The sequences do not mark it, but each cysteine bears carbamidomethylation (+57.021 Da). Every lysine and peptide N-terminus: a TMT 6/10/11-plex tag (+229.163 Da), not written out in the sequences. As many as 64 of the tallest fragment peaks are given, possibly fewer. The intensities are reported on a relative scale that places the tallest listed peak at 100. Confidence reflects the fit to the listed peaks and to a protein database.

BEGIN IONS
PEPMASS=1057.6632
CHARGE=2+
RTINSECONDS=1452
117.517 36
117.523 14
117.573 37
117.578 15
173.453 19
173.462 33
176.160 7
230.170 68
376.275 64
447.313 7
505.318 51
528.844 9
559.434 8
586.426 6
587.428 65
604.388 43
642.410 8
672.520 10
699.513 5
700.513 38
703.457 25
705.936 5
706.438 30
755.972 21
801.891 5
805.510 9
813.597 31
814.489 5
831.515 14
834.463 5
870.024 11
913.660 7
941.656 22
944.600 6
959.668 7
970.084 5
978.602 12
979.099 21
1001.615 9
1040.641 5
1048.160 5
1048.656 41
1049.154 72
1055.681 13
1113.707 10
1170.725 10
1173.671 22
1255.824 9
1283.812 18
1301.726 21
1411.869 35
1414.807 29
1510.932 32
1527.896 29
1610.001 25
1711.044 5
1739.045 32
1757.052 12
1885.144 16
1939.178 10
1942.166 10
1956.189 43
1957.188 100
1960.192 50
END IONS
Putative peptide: KILQDGGLQVVEK
Reliability: very high
Error: +1.9 ppm | Matched intensity: 64% | Backbone bonds with an ion: 11 of 12 | Protein: D-3-phosphoglycerate dehydrogenase (PHGDH, O43175) | Residues: 21-33 | Taxon: Homo sapiens | Measured neutral mass: 2113.312 Da | Residues whose order the peaks leave open: D5-G6
Annotated peaks: y_1 (376.275), y_2 (505.318), y_3 (604.388), y_4 (703.457), y_5 (831.515), y_6 (944.600), y_7 (1001.615), y_9 (1173.671), y_10 (1301.726), y_11 (1414.807), y_12 (1527.896), b_1 (587.428), b_2 (700.513), b_3 (813.597), b_4 (941.656), b_6 (1113.707), b_7 (1170.725), b_8 (1283.812), b_8^2+ (642.410), b_9 (1411.869), b_9^2+ (706.438), b_10 (1510.932), b_10^2+ (755.972), b_11 (1610.001), b_11^2+ (805.510), b_12 (1739.045), b_12^2+ (870.024), y_5-NH3 (814.489), y_8-H2O (1040.641), a_1 (559.434), a_2 (672.520), a_4 (913.660), a_12 (1711.044), precursor-H2O^2+ (1048.656), precursor-NH3^2+ (1049.154), cleaved tag (230.170)

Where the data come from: Derived from Homo sapiens. Sample conditions: material: sperm from semen; clinical group: normal. The proteins had been digested by trypsin. Measured on Orbitrap Fusion (HCD).